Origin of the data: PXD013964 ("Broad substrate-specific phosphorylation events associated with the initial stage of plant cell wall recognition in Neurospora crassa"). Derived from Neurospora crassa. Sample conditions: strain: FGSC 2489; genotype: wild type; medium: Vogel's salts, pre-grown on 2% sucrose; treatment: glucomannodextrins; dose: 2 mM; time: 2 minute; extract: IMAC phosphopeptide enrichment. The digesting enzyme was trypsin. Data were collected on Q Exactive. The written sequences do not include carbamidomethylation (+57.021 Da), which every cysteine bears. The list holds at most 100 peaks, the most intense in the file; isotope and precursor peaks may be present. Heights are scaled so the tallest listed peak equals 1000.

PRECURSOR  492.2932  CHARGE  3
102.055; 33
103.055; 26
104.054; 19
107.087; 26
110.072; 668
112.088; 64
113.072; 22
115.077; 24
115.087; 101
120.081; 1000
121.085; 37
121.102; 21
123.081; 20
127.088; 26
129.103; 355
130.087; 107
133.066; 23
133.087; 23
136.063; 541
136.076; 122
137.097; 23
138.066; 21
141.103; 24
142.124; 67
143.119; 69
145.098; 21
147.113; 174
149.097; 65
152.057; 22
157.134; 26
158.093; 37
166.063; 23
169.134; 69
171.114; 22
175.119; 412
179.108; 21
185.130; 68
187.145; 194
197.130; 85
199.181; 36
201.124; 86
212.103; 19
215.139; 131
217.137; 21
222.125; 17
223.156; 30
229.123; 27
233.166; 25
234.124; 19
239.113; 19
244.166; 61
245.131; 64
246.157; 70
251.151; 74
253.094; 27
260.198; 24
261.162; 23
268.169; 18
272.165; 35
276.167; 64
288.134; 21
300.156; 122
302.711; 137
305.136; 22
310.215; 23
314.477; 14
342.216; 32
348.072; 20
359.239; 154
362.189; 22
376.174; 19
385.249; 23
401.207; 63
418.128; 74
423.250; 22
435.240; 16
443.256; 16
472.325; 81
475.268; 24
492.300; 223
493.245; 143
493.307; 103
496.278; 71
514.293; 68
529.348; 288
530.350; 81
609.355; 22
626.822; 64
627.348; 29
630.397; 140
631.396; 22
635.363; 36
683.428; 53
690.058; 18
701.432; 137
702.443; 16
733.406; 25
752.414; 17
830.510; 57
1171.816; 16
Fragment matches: 175.119 y1, 246.157 y2, 359.239 y3, 472.325 y4, 529.348 y5, 630.397 y6, 701.432 y7, 215.139 b2, 514.293 b5, 158.093 y1-NH3, 342.216 y3-NH3, 683.428 y7-H2O, 197.130 b2-H2O, 310.215 b3-H2O, 496.278 b5-H2O, 609.355 b6-H2O, 187.145 a2, 300.156 internal-LAD, 401.207 internal-TLAD, 112.088 R-NH3 immonium, 120.081 F immonium, 121.085 F immonium M+1, 530.350 y5 M+1, 631.396 y6 M+1
Peptide call: ITLADLFATGIIAR
Confidence: 99%
Formula: C68H115N17O19; Mass error: +1.5 ppm; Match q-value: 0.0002; Precursor neutral mass: 1473.858 Da